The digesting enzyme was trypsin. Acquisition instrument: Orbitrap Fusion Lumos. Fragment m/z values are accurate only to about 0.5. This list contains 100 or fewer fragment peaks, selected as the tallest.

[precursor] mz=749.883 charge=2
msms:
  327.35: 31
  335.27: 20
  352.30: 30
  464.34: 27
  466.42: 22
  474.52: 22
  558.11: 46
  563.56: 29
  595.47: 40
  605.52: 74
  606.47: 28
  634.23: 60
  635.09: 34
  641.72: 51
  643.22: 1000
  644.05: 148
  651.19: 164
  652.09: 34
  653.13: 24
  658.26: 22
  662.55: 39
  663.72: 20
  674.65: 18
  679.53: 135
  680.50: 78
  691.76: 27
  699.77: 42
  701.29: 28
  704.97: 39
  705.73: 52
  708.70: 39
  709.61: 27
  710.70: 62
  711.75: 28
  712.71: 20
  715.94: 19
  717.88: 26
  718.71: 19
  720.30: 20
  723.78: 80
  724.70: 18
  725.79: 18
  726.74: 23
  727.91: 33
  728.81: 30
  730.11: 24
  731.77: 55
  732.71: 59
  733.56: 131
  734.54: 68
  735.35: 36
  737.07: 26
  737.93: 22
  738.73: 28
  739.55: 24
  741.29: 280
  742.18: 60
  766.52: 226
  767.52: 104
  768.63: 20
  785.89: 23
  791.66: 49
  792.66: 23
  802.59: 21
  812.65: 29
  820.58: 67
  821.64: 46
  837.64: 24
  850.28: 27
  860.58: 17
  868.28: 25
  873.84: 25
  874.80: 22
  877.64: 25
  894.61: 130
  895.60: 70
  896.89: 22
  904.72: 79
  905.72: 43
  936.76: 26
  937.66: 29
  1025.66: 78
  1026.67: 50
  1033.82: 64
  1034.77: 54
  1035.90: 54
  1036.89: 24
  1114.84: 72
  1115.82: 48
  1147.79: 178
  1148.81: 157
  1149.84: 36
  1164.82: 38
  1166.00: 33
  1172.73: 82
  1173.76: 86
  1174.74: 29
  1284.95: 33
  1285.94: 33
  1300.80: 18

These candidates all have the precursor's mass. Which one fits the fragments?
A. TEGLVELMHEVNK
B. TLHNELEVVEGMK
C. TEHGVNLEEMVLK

Answer: B

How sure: 99%
Explained peaks: b3 at 352.30; y4 at 464.34; b4 at 466.42; y5 at 563.56; b5 at 595.47; y11^2 at 643.22; y6 at 662.55; y6 13C at 663.72; p-H2O^2 at 741.29; y7 at 791.66; y7 13C at 792.66; b7-NH3 at 820.58; b7 at 837.64; y8 at 904.72; y8 13C at 905.72; b8 at 936.76; y9 at 1033.82; y10 at 1147.79; y10 13C at 1148.81; b10 at 1164.82; b10 13C at 1166.00; y11 at 1284.95; y11 13C at 1285.94